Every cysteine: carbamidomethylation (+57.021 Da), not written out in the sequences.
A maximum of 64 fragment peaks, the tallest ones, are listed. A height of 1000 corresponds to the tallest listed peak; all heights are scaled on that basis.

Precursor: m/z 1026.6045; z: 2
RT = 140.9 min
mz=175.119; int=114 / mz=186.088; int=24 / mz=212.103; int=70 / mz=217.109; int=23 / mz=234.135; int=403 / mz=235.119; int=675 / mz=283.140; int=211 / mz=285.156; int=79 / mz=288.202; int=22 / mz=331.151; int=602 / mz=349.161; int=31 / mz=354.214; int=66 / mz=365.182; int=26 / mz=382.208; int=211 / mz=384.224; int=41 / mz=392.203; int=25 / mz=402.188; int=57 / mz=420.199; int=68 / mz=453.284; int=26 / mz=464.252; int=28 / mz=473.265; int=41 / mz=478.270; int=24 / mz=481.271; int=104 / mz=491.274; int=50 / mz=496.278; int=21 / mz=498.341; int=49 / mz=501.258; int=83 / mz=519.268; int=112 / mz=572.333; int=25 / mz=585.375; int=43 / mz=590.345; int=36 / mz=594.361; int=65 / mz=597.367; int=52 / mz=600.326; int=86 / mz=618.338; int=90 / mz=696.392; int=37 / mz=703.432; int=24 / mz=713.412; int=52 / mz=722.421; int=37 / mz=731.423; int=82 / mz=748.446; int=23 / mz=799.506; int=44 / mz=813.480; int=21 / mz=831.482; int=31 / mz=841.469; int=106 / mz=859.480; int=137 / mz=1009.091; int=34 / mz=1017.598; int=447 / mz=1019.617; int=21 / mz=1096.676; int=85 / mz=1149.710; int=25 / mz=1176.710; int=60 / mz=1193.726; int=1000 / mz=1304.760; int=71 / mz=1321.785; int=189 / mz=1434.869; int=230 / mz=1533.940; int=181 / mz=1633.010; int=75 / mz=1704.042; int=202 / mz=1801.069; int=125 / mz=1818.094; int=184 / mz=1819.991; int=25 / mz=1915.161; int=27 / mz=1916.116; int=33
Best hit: HPNAVVLQPPTVTISPLIR (prob. 0.99)
Modified residues: none | Chemical formula: C94H158N26O25 | Matched intensity: 86% | Backbone bonds with an ion: 13 of 18 | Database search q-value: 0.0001 | Source protein: ATP synthase F(0) complex subunit e, mitochondrial (CELE_R04F11.2, Q21732) | Organism: Caenorhabditis elegans | Order not shown by the fragments: H1-P2, P10-V12, T13-I14, P16-L17
Peak labels: 175.12 (y1); 186.09 (internal-NA); 212.10 (internal-PN); 217.11 (b2-H2O); 235.12 (b2); 283.14 (internal-PNA); 285.16 (internal-NAV); 288.20 (y2); 331.15 (b3-H2O); 349.16 (b3); 382.21 (internal-PNAV); 384.22 (internal-NAVV); 392.20 (a4); 402.19 (b4-H2O); 420.20 (b4); 491.27 (a5); 496.28 (internal-PPTVT); 498.34 (y4); 501.26 (b5-H2O); 519.27 (b5); 585.38 (y5); 590.35 (a6); 594.36 (internal-PNAVVL); 597.37 (y11^2+); 600.33 (b6-H2O); 618.34 (b6); 713.41 (b7-H2O); 731.42 (b7); 799.51 (y7); 831.48 (a8); 841.47 (b8-H2O); 859.48 (b8); 1017.60 (p-H2O^2+); 1096.68 (y10); 1176.71 (y11-NH3); 1193.73 (y11); 1304.76 (y12-NH3); 1321.79 (y12); 1434.87 (y13); 1533.94 (y14); 1633.01 (y15); 1704.04 (y16); 1801.07 (y17-NH3); 1818.09 (y17)

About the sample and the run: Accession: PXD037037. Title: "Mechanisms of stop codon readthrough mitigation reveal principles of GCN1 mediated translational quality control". The study covers Caenorhabditis elegans and Homo sapiens. The peptides result from digestion with trypsin. Which instrument and fragmentation? Q Exactive HF and HCD.